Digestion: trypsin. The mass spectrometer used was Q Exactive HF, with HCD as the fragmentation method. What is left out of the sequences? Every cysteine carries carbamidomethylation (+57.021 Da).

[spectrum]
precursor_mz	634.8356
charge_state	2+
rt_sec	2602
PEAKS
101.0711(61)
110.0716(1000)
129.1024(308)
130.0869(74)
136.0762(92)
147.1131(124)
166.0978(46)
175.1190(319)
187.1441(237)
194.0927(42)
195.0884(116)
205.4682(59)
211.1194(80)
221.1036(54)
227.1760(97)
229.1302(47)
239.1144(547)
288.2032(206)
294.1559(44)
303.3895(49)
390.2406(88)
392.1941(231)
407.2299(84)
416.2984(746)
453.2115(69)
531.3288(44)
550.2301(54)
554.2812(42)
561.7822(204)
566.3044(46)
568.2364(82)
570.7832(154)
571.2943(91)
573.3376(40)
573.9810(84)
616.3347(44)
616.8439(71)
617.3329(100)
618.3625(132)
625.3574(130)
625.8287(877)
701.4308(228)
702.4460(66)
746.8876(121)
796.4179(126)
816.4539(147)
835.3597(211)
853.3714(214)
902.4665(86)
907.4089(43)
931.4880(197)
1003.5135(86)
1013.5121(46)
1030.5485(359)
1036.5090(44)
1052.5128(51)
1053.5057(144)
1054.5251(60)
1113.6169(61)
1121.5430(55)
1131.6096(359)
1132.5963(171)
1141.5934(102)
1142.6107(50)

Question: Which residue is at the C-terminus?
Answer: K = lysine.

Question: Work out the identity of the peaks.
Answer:
110.0716: Imm-H
625.8287: precursor-H2O(2+)
416.2984: y3
239.1144: b2
1131.6096: y10
1030.5485: y9
129.1024: y1-H2O
701.4308: y6
853.3714: b8
835.3597: b8-H2O
561.7822: b10(2+)
931.4880: y8
816.4539: y7
147.1131: y1
568.2364: b5
211.1194: a2
130.0869: y1-NH3
453.2115: b4
221.1036: b2-H2O
550.2301: b5-H2O
566.3044: y10(2+)
531.3288: y4

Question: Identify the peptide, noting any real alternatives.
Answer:
1) HTVDDGLDIRK - 99%